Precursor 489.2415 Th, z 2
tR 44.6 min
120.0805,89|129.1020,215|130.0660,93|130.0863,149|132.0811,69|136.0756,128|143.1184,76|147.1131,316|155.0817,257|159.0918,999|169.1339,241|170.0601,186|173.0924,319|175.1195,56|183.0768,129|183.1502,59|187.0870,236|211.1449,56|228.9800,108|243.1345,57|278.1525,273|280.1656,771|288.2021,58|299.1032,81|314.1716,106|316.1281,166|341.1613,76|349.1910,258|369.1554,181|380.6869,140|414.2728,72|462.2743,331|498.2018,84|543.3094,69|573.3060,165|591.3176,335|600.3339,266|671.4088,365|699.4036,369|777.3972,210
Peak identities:
129.10: y1-H2O
130.09: y1-NH3
147.11: y1
159.09: immonium W
173.09: a2
183.08: b2-H2O
243.13: EL internal
278.15: y2
314.17: ELA internal
316.13: WE internal
349.19: y3
369.16: b3-H2O
380.69: y6-NH3++
462.27: y4
498.20: b4-H2O
573.31: y5-H2O
591.32: y5
777.40: y6
Call: EAWELAMK (confidence 99%)
Mods: none
Calculated mass: 976.4688 Da
Error: -0.4 ppm
Intensity explained: 54%
Cleavages seen: 6 of 7
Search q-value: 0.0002
Residues the ladder does not order: E1-A2

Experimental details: Protein digestion was performed with trypsin. Mass spectrometer: Orbitrap Exploris 480. Fragmentation method: HCD.